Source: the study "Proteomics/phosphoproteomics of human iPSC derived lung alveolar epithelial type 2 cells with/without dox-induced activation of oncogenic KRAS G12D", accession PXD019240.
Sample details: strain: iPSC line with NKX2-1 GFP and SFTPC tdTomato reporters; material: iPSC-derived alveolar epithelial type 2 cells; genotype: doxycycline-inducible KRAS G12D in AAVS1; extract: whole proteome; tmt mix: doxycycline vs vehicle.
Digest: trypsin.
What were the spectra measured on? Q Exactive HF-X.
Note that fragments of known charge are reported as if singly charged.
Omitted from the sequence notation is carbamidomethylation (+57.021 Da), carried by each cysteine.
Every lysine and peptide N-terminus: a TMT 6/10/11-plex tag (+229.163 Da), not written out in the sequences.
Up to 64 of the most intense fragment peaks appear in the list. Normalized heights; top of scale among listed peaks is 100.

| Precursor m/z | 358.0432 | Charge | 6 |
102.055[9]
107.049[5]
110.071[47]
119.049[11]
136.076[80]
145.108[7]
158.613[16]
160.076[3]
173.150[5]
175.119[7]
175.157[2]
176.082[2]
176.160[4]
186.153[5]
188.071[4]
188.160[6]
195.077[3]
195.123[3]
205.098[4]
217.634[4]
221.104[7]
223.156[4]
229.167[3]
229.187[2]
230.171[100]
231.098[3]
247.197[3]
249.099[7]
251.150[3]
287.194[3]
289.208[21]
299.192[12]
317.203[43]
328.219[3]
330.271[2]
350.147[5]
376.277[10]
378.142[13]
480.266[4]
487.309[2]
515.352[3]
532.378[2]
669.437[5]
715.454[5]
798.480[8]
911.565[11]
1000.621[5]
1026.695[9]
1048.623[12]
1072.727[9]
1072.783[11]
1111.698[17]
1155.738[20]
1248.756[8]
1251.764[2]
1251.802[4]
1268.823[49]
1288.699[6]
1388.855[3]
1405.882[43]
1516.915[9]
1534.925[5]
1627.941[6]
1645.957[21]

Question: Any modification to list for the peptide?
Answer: None.

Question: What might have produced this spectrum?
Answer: SYEEHLEKHRK (99%)

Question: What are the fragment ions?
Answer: 230.171: whole tag, 136.076: immonium Y, 1268.823: y6, 110.071: immonium H, 1405.882: y7, 317.203: b1, 289.208: a1, 1645.957: y9-H2O, 1155.738: y5, 376.277: y1, 102.055: immonium E, 1026.695: y4, 1516.915: y8-H2O, 669.437: y3, 1534.925: y8, 1251.802: y6-NH3, 480.266: b2, 223.156: int. HL-CO, 251.150: int. HL, 515.352: y2-NH3, 1388.855: y7-NH3, 532.378: y2, 487.309: int. EK